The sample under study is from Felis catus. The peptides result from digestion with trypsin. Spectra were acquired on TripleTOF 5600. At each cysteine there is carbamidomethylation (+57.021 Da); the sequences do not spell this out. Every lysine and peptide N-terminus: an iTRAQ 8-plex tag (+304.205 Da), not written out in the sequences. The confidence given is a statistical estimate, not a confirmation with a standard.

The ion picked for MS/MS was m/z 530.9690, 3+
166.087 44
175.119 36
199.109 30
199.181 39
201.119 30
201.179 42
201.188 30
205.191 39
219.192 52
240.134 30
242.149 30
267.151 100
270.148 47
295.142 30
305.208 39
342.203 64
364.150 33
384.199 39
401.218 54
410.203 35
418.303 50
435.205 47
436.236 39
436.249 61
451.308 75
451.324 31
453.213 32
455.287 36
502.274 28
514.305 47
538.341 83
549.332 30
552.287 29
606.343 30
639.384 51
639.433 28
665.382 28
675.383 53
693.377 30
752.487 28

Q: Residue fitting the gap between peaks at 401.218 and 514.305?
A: The gap amounts to 113.087; the matching residue is leucine or isoleucine (L/I) at residue mass 113.084.

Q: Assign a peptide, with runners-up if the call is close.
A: MLGSLASIIPER
How sure: 99%
Other candidates: nothing close

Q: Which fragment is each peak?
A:
- 175.119: y1
- 401.218: y3
- 436.249: b1
- 514.305: y4
- 549.332: b2
- 675.383: b4-H2O
- 693.377: b4

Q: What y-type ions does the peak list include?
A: y1, y3 and y4.